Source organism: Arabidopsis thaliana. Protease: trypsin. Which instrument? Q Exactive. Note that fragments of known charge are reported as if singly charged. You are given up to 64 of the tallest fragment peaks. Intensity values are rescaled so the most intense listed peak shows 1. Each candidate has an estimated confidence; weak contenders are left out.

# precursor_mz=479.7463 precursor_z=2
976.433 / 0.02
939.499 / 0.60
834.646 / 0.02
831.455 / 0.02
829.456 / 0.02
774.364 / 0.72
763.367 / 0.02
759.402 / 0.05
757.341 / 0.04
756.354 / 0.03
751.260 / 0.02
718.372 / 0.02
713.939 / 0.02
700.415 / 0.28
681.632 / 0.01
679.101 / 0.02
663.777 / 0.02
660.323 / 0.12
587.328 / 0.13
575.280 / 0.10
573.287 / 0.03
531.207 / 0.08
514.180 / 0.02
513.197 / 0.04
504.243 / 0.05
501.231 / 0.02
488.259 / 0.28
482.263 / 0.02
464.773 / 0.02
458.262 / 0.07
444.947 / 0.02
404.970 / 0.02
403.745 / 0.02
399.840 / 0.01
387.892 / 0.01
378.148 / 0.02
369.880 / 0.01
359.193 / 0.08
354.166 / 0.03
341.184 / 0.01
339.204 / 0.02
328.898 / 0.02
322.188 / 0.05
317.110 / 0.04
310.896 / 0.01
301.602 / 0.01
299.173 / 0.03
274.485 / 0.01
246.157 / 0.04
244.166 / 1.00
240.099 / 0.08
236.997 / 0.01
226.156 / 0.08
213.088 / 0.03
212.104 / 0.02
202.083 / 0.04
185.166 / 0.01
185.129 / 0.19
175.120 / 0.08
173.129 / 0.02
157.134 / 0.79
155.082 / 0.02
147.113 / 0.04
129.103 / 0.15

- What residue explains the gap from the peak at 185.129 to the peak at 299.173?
  Subtraction gives 114.044, which matches the residue mass of asparagine (N) (114.043).

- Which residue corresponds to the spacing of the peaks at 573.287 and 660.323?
  Gap 87.036: serine (S), residue mass 87.032.

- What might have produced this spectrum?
  1. AINSDVDPK	confident

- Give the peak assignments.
  - 244.166: y2+
- 157.134: a2+
- 774.364: y7+
- 185.129: b2+
- 129.103: y1-H2O+
- 660.323: y6+
- 226.156: y2-H2O+
- 359.193: y3+
- 458.262: y4+
- 147.113: y1+
- 317.110: internal NSD
- 757.341: y7-NH3+
- 202.083: internal NS
- 299.173: b3+
- 573.287: y5+
- 213.088: internal DP
- 756.354: y7-H2O+
- 501.231: b5+
- 341.184: y3-H2O+

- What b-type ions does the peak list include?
  b2, b3 and b5.

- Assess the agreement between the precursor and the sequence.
  The theoretical value, m/z 479.7456, yields a relative error of +1.4 ppm.